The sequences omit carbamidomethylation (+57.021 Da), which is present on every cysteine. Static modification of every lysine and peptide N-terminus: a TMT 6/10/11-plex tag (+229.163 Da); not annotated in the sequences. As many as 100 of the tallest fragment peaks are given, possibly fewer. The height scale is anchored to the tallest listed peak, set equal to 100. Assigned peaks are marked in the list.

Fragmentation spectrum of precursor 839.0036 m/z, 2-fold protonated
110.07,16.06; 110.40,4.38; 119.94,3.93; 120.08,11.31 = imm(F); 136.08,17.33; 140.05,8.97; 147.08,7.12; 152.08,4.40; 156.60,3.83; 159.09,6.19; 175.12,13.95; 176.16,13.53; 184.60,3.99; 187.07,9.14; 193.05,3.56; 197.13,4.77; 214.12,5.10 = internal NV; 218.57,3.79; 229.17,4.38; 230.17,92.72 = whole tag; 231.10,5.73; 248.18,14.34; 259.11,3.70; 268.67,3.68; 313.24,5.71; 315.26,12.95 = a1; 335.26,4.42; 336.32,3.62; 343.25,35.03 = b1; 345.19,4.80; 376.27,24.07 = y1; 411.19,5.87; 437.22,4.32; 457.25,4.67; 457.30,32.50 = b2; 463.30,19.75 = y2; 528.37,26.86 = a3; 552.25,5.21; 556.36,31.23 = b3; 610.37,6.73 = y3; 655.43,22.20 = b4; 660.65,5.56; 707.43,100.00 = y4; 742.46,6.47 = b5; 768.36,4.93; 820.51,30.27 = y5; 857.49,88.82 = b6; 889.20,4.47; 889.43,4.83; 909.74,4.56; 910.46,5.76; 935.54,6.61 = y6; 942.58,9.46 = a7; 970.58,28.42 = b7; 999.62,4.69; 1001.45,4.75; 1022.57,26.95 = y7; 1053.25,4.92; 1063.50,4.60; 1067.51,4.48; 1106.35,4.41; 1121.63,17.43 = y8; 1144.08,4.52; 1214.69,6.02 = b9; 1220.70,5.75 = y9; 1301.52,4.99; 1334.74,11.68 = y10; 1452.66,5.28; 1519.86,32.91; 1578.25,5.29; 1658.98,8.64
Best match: LNVVSDIPFSK, almost certain
PTMs: only the fixed ones; Molecular formula: C72[13C]8H131N15[15N]2O21; Calculated monoisotopic mass: 1675.9915 Da; Matched intensity: 68%; Bonds covered: 10 of 10; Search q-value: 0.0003; From protein: Large ribosomal subunit protein eL22 (NEMVEDRAFT_v1g124889, A7SNH4); Protein's organism: Nematostella vectensis; Precursor neutral mass: 1675.993 Da; Stretches of unproven order: none

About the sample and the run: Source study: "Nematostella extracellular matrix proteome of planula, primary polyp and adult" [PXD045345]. Derived from Nematostella vectensis. Conditions of this sample: material: decellularized mesoglea (extracellular matrix). Proteins were proteolysed with trypsin. Acquisition was done on Q Exactive.